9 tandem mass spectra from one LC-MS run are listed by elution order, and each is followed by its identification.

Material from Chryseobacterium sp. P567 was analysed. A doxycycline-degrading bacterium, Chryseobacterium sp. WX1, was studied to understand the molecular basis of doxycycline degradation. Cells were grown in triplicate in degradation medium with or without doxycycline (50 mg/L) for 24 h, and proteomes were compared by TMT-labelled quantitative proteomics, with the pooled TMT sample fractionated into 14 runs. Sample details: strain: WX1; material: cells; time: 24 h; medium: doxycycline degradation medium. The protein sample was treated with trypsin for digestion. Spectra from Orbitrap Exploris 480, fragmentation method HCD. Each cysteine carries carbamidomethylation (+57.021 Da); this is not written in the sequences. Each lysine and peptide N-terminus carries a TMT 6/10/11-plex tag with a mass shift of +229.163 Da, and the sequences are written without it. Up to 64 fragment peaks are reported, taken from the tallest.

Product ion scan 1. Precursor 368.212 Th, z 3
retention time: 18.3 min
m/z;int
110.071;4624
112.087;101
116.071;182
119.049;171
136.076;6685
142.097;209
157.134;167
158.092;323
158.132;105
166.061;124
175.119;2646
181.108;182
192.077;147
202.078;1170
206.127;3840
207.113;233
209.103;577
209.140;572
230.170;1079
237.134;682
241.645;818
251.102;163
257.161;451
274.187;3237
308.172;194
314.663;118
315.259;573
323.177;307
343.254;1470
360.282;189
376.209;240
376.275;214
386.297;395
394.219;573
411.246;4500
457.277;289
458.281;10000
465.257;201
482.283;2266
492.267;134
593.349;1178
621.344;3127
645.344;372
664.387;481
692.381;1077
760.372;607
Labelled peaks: 175.12 is y1 | 274.19 is y2 | 411.25 is y3 | 206.13 is y3 2+ | 482.28 is y4 | 241.65 is y4 2+ | 645.34 is y5 | 323.18 is y5 2+ | 760.37 is y6 | 343.25 is b1 | 458.28 is b2 | 621.34 is b3 | 692.38 is b4 | 158.09 is y1-NH3 | 257.16 is y2-NH3 | 394.22 is y3-NH3 | 465.26 is y4-NH3 | 314.66 is y5-NH3 2+ | 315.26 is a1 | 593.35 is a3 | 664.39 is a4 | 181.11 is AH-CO internal | 209.10 is AH internal | 209.14 is HV-CO internal | 237.13 is HV internal | 308.17 is AHV internal | 110.07 is imm(H) | 112.09 is imm(R-NH3) | 136.08 is imm(Y) | 230.17 is whole tag
Best match: IDYAHVR 0.99
Monoisotopic mass: 1101.6134 Da
Neutral mass: 1101.614 Da
Order taken from the database: none

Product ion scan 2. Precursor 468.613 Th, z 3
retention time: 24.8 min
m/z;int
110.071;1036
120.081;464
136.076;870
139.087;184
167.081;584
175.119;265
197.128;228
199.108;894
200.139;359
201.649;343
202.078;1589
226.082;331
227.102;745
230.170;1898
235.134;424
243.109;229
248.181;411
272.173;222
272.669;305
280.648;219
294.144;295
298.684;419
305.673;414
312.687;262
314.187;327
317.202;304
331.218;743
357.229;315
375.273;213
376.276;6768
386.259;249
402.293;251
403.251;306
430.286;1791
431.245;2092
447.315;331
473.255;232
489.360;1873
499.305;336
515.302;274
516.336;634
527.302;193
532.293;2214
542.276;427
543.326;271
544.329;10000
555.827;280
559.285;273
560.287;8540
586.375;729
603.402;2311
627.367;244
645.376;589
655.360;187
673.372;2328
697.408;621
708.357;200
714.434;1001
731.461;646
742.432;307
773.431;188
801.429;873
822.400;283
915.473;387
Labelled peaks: 376.28 is y1 | 489.36 is y2 | 603.40 is y3 | 731.46 is y4 | 317.20 is b1 | 431.25 is b2 | 560.29 is b3 | 673.37 is b4 | 801.43 is b5 | 915.47 is b6 | 586.38 is y3-NH3 | 714.43 is y4-NH3 | 542.28 is b3-H2O | 655.36 is b4-H2O | 403.25 is a2 | 532.29 is a3 | 645.38 is a4 | 773.43 is a5 | 243.11 is QN internal | 230.17 is whole tag
Best match: SNELQNIK 0.99
Monoisotopic mass: 1402.8186 Da
Neutral mass: 1402.817 Da
Order taken from the database: none

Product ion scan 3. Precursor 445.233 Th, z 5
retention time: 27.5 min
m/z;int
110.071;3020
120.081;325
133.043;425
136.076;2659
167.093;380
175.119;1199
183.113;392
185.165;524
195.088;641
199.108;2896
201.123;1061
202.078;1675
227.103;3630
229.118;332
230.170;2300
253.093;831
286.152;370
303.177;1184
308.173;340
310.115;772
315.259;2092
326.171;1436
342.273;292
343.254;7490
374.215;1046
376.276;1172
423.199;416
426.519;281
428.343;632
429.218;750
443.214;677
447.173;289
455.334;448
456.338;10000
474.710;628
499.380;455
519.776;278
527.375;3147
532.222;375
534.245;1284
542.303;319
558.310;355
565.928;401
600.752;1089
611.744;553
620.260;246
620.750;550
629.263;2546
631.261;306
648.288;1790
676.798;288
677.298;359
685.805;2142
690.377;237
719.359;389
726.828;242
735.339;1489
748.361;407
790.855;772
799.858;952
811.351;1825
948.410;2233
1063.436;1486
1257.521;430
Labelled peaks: 175.12 is y1 | 303.18 is y2 | 374.22 is y3 | 534.25 is y4 | 648.29 is y5 | 811.35 is y6 | 948.41 is y7 | 474.71 is y7 2+ | 1063.44 is y8 | 532.22 is y8 2+ | 600.75 is y9 2+ | 1257.52 is y10 | 629.26 is y10 2+ | 685.81 is y11 2+ | 735.34 is y12 2+ | 799.86 is y13 2+ | 565.93 is y14 3+ | 343.25 is b1 | 456.34 is b2 | 527.38 is b3 | 286.15 is y2-NH3 | 631.26 is y5-NH3 | 620.26 is y10-H2O 2+ | 620.75 is y10-NH3 2+ | 676.80 is y11-H2O 2+ | 677.30 is y11-NH3 2+ | 726.83 is y12-NH3 2+ | 790.86 is y13-H2O 2+ | 315.26 is a1 | 428.34 is a2 | 499.38 is a3 | 167.09 is GH-CO internal | 195.09 is GH internal | 199.11 is PE-CO internal | 201.12 is EV-CO internal | 227.10 is PE internal | 229.12 is EV internal | 253.09 is HD internal | 308.17 is IGH internal | 310.12 is GHD internal | 326.17 is PEV internal | 423.20 is IGHD internal | 447.17 is GHDH internal | 110.07 is imm(H) | 133.04 is imm(C(cam)) | 136.08 is imm(Y) | 230.17 is whole tag
Best match: ILAPEVIGHDHYNCAQR 0.99
Monoisotopic mass: 2221.1265 Da
Neutral mass: 2221.129 Da
Order taken from the database: none

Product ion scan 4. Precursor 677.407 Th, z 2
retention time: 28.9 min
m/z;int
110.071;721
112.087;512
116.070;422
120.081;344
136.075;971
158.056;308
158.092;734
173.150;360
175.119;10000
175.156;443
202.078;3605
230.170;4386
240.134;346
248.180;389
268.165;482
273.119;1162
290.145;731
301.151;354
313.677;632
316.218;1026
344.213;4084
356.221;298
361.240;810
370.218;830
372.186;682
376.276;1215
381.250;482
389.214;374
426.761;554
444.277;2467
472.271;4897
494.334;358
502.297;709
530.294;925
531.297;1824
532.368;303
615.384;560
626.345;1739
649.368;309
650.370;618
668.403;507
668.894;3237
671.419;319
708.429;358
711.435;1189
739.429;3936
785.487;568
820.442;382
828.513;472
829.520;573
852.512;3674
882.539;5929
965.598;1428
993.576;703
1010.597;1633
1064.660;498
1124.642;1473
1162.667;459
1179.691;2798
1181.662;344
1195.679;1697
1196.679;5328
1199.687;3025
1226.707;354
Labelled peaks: 175.12 is y1 | 290.15 is y2 | 389.21 is y3 | 502.30 is y4 | 615.38 is y5 | 785.49 is y7 | 882.54 is y8 | 1010.60 is y9 | 344.21 is b1 | 472.27 is b2 | 626.35 is b4 | 739.43 is b5 | 852.51 is b6 | 965.60 is b7 | 1064.66 is b8 | 1179.69 is b9 | 158.09 is y1-NH3 | 273.12 is y2-NH3 | 372.19 is y3-NH3 | 711.44 is y6-NH3 | 356.22 is y6-NH3 2+ | 993.58 is y9-NH3 | 1162.67 is b9-NH3 | 316.22 is a1 | 444.28 is a2 | 668.40 is precursor-H2O 2+ | 668.89 is precursor-NH3 2+ | 268.17 is PGI internal | 381.25 is PGII internal | 494.33 is PGIII internal | 112.09 is imm(R-NH3) | 230.17 is whole tag
Best match: NQPGIIIVDR 0.99
Monoisotopic mass: 1352.7979 Da
Neutral mass: 1352.799 Da
Order taken from the database: none

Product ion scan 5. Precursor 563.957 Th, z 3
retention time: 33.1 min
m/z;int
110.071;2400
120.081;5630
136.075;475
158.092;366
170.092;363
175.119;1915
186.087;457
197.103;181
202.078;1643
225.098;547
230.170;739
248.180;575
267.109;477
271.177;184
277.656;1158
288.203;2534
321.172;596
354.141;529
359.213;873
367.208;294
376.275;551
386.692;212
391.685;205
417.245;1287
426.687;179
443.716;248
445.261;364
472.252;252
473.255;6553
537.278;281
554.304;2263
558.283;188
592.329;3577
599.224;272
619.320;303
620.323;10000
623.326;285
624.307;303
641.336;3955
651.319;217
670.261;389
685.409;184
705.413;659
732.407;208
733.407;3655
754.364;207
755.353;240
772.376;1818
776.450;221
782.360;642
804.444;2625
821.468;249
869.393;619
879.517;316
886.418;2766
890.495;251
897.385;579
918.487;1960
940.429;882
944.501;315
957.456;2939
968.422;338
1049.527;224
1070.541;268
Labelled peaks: 175.12 is y1 | 288.20 is y2 | 417.25 is y3 | 554.30 is y4 | 277.66 is y4 2+ | 641.34 is y5 | 321.17 is y5 2+ | 772.38 is y6 | 386.69 is y6 2+ | 886.42 is y7 | 443.72 is y7 2+ | 957.46 is y8 | 1070.54 is y9 | 359.21 is b1 | 473.26 is b2 | 620.32 is b3 | 733.41 is b4 | 804.44 is b5 | 918.49 is b6 | 1049.53 is b7 | 158.09 is y1-NH3 | 271.18 is y2-NH3 | 537.28 is y4-NH3 | 623.33 is y5-H2O | 624.31 is y5-NH3 | 754.36 is y6-H2O | 755.35 is y6-NH3 | 869.39 is y7-NH3 | 940.43 is y8-NH3 | 445.26 is a2 | 592.33 is a3 | 705.41 is a4 | 776.45 is a5 | 890.50 is a6 | 558.28 is precursor-NH3 3+ | 186.09 is AN internal | 197.10 is SH-CO internal | 225.10 is SH internal | 267.11 is HE internal | 354.14 is SHE internal | 110.07 is imm(H) | 120.08 is imm(F) | 230.17 is whole tag
Best match: ENFLANMSHEIR 0.99
Monoisotopic mass: 1688.8507 Da
Neutral mass: 1688.849 Da
Order taken from the database: none

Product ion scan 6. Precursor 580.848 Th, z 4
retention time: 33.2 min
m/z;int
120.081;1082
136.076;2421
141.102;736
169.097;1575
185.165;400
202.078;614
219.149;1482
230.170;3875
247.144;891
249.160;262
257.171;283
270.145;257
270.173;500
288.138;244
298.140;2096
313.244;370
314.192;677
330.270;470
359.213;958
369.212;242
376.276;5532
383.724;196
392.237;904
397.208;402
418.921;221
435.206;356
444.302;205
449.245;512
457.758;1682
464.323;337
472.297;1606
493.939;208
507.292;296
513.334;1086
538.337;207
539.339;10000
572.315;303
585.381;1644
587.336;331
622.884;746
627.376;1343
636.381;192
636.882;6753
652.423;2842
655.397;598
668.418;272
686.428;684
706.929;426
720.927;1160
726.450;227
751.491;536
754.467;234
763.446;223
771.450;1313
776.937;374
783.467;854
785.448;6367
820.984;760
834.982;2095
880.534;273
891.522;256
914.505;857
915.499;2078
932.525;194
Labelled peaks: 376.28 is y1 | 539.34 is y2 | 270.17 is y2 2+ | 652.42 is y3 | 751.49 is y4 | 880.53 is y5 | 359.21 is b1 | 472.30 is b2 | 585.38 is b3 | 686.43 is b4 | 915.50 is b6 | 636.88 is b7 2+ | 720.93 is b9 2+ | 785.45 is b10 2+ | 834.98 is b11 2+ | 891.52 is b12 2+ | 668.42 is b4-H2O | 776.94 is b10-NH3 2+ | 444.30 is a2 | 141.10 is PA-CO internal | 169.10 is PA internal | 298.14 is PAE internal | 397.21 is PAEV internal | 587.34 is NDK internal | 655.40 is KPAE internal | 136.08 is imm(Y) | 230.17 is whole tag
Best match: EILTNDKPAEVIYK 0.99
Monoisotopic mass: 2319.3658 Da
Neutral mass: 2319.363 Da
Order taken from the database: N5-D6, P8-A9

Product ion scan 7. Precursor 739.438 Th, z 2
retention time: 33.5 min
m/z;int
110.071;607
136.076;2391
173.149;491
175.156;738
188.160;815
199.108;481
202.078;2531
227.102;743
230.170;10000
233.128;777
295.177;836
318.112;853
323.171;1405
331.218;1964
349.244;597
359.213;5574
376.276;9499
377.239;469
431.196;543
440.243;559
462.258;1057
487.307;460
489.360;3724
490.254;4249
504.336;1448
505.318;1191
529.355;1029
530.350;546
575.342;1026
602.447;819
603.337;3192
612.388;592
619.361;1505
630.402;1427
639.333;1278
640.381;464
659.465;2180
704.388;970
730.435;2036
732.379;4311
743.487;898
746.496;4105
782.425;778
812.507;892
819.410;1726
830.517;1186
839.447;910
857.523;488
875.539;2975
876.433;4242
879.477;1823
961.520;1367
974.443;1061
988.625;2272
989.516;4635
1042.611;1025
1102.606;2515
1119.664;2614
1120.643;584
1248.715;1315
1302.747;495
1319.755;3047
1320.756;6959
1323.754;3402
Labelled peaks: 376.28 is y1 | 489.36 is y2 | 602.45 is y3 | 659.47 is y4 | 746.50 is y5 | 875.54 is y6 | 988.63 is y7 | 1119.66 is y8 | 359.21 is b1 | 490.25 is b2 | 603.34 is b3 | 732.38 is b4 | 819.41 is b5 | 876.43 is b6 | 989.52 is b7 | 1102.61 is b8 | 857.52 is y6-H2O | 331.22 is a1 | 462.26 is a2 | 575.34 is a3 | 704.39 is a4 | 961.52 is a7 | 730.44 is precursor-H2O 2+ | 230.17 is whole tag
Best match: EMLESGIIK 0.99
Monoisotopic mass: 1476.8627 Da
Neutral mass: 1476.861 Da
Order taken from the database: none

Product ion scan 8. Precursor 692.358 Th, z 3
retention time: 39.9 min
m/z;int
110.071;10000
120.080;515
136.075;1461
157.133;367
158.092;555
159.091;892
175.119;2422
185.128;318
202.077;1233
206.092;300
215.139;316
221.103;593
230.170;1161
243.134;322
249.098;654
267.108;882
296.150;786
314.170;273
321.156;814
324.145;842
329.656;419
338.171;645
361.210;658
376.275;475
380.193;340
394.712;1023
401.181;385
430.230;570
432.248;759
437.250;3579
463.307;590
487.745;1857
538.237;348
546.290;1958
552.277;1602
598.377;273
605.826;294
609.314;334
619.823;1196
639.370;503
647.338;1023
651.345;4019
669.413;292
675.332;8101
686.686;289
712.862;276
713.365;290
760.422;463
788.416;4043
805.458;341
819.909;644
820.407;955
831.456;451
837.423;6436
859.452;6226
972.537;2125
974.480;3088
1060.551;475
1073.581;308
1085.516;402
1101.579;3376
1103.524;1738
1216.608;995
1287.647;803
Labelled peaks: 175.12 is y1 | 437.25 is y3 | 552.28 is y4 | 651.35 is y5 | 837.42 is y6 | 974.48 is y7 | 487.75 is y7 2+ | 1103.52 is y8 | 1216.61 is y9 | 1287.65 is y10 | 361.21 is b1 | 432.25 is b2 | 546.29 is b3 | 675.33 is b4 | 788.42 is b5 | 859.45 is b6 | 972.54 is b7 | 1101.58 is b8 | 619.82 is b9 2+ | 712.86 is b10 2+ | 819.91 is b12 2+ | 158.09 is y1-NH3 | 321.16 is y2-NH3 | 1085.52 is y8-H2O | 647.34 is a4 | 760.42 is a5 | 831.46 is a6 | 1073.58 is a8 | 686.69 is precursor-NH3 3+ | 157.13 is LA-CO internal | 185.13 is LA internal | 215.14 is EL-CO internal | 243.13 is EL internal | 249.10 is EH-H2O internal | 267.11 is EH internal | 296.15 is HW-CO internal | 314.17 is ELA internal | 324.15 is HW internal | 380.19 is LEH internal | 401.18 is WVD internal | 538.24 is HWVD internal | 110.07 is imm(H) | 136.08 is imm(Y) | 159.09 is imm(W) | 230.17 is whole tag | 713.37 is b10 2+ isotope | 820.41 is b12 2+ isotope
Best match: MANELALEHWVDVYR 0.99
Monoisotopic mass: 2074.0509 Da
Neutral mass: 2074.052 Da
Order taken from the database: V13-Y14

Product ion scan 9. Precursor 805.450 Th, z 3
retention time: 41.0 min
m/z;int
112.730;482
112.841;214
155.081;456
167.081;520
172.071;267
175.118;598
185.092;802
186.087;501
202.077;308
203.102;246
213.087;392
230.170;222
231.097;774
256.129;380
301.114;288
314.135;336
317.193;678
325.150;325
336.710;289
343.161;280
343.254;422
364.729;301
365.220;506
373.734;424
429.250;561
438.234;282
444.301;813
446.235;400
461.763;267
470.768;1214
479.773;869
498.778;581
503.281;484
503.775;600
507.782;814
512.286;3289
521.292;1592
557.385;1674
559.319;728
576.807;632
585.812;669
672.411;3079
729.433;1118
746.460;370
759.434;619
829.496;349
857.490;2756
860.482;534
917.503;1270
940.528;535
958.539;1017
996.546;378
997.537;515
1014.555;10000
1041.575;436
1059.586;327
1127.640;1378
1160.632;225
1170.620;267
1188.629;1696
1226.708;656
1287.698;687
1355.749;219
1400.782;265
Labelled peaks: 175.12 is y1 | 317.19 is y3 | 446.24 is y4 | 559.32 is y5 | 759.43 is y7 | 860.48 is y8 | 917.50 is y9 | 1014.56 is y10 | 507.78 is y10 2+ | 1127.64 is y11 | 1226.71 is y12 | 1355.75 is y13 | 343.25 is b1 | 444.30 is b2 | 557.39 is b3 | 672.41 is b4 | 729.43 is b5 | 857.49 is b6 | 958.54 is b7 | 1059.59 is b8 | 1188.63 is b9 | 1287.70 is b10 | 1400.78 is b11 | 996.55 is y10-H2O | 997.54 is y10-NH3 | 498.78 is y10-H2O 2+ | 940.53 is b7-H2O | 1041.58 is b8-H2O | 1170.62 is b9-H2O | 829.50 is a6 | 1160.63 is a9 | 155.08 is PG internal | 185.09 is TT-H2O internal | 186.09 is GQ internal | 203.10 is TT internal | 213.09 is TE-H2O internal | 231.10 is TE internal | 256.13 is PGT internal | 301.11 is DGQ internal | 343.16 is PGTS internal | 230.17 is whole tag
Best match: ITIDGQTTEVLPGTSILEAAR 0.98
Monoisotopic mass: 2413.3267 Da
Neutral mass: 2413.328 Da
Order taken from the database: S15-I16